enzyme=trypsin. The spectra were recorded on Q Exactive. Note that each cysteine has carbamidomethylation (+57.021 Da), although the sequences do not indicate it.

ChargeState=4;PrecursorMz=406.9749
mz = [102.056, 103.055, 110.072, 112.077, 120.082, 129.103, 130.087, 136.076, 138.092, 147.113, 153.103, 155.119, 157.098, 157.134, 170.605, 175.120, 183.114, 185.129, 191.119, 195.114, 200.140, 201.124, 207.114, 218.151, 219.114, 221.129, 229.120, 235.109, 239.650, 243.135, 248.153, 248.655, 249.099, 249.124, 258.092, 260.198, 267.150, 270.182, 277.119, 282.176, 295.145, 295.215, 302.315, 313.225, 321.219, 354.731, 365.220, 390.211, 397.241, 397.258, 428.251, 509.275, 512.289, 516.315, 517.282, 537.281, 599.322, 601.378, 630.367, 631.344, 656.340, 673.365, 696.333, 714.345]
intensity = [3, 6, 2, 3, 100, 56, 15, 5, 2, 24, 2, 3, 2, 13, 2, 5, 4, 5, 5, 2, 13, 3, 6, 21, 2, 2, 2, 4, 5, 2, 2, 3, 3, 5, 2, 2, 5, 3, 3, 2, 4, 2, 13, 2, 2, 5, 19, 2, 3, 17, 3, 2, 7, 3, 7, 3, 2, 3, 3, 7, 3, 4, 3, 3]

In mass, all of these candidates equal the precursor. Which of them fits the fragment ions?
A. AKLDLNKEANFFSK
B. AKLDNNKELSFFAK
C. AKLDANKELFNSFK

Candidate B: AKLDNNKELSFFAK.

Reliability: 99%
Interpreted peaks:
mz,ion
120.082,imm F
129.103,y1-H2O+
147.113,y1+
218.151,y2+
365.220,y3+
130.087,y1-NH3+
200.140,b2+
512.289,y4+
207.114,int(SF-CO)
267.150,int(FF-CO)
191.119,int(FA-CO)
295.145,int(FF)
235.109,int(SF)
183.114,y3++
201.124,y2-NH3+
102.056,imm E
428.251,b4+
656.340,b6+
219.114,int(FA)
599.322,y5+
243.135,int(EL)
313.225,b3+
229.120,int(LD)
295.215,b3-H2O+